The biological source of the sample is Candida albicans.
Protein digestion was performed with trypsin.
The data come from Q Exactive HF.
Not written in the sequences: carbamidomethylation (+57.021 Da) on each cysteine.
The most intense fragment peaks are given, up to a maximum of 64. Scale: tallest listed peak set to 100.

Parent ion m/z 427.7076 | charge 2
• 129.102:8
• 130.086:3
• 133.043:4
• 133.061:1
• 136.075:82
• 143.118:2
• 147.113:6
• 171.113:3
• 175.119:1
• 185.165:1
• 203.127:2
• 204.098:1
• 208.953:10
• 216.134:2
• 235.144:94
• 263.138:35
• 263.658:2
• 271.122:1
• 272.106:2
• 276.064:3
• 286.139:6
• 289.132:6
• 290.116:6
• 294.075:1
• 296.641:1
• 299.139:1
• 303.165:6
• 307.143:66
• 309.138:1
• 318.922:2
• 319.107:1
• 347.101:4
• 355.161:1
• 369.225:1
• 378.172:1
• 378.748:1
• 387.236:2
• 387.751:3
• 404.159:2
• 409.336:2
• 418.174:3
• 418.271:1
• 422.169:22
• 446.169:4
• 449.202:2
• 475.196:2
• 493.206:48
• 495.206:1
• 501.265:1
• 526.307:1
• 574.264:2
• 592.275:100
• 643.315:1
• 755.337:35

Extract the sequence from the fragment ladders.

Precursor at m/z 427.7076 and 2+, hence neutral mass 853.401 Da.

From the C-terminus, the y series, with water plus one proton (19.018) as its origin:
y1 147.113: +128.095 = K
y2 307.143: +160.030 = C(+57.02)
y3 422.169: +115.026 = D
y4 493.206: +71.037 = A
y5 592.275: +99.069 = V
y6 755.337: +163.062 = Y
Difference between MH+ and the last y ion: 99.07 = V

The peptide VYVADCK is the match, with a theoretical mass of 853.400 Da.

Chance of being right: 99%
Annotation: 147.113 -> y1, 307.143 -> y2, 422.169 -> y3, 493.206 -> y4, 592.275 -> y5, 296.641 -> y5++, 755.337 -> y6, 378.172 -> y6++, 263.138 -> b2, 129.102 -> y1-H2O, 130.086 -> y1-NH3, 289.132 -> y2-H2O, 290.116 -> y2-NH3, 404.159 -> y3-H2O, 475.196 -> y4-H2O, 574.264 -> y5-H2O, 235.144 -> a2, 143.118 -> int VA-CO, 171.113 -> int VA, 276.064 -> int DC, 286.139 -> int VAD, 347.101 -> int ADC, 446.169 -> int VADC, 449.202 -> int YVAD, 133.043 -> immonium C(cam), 136.075 -> immonium Y